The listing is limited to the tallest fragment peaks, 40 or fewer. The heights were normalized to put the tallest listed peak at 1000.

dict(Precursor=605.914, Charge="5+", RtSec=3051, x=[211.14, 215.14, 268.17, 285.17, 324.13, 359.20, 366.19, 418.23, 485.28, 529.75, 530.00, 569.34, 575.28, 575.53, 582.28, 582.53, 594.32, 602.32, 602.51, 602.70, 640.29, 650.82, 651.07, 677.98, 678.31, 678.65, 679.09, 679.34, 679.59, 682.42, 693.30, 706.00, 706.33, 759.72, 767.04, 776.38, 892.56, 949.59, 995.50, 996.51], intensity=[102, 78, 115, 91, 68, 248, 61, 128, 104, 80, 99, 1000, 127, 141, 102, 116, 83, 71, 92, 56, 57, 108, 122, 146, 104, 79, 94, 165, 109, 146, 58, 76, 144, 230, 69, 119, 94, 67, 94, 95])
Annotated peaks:
- 211.14: int PL
- 268.17: int GPL
- 285.17: y5 2+
- 324.13: int GEH
- 359.20: y3
- 366.19: b7-H2O 2+
- 569.34: y5
- 575.28: b11-H2O 2+
- 594.32: b6-H2O
- 602.32: parent-H2O 5+
- 602.51: parent-NH3 5+
- 602.70: parent-NH3 5+ M+1
- 682.42: y6
- 759.72: y21 3+
- 892.56: y8
- 949.59: y9
Call: QAILGEHPSSFRHDGYGSHGPLLPLPSR
Estimated confidence: tentative, 60%
Next best: none of these, tentative, 40%

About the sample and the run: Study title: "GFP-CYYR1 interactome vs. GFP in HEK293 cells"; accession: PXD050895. Biological source: Homo sapiens. Sample details: strain: HEK293; material: cell lysate; extract: GFP-Trap affinity pull-down. The protein sample was treated with trypsin for digestion. Peptides were fragmented with HCD and the spectra were recorded on Q Exactive HF-X.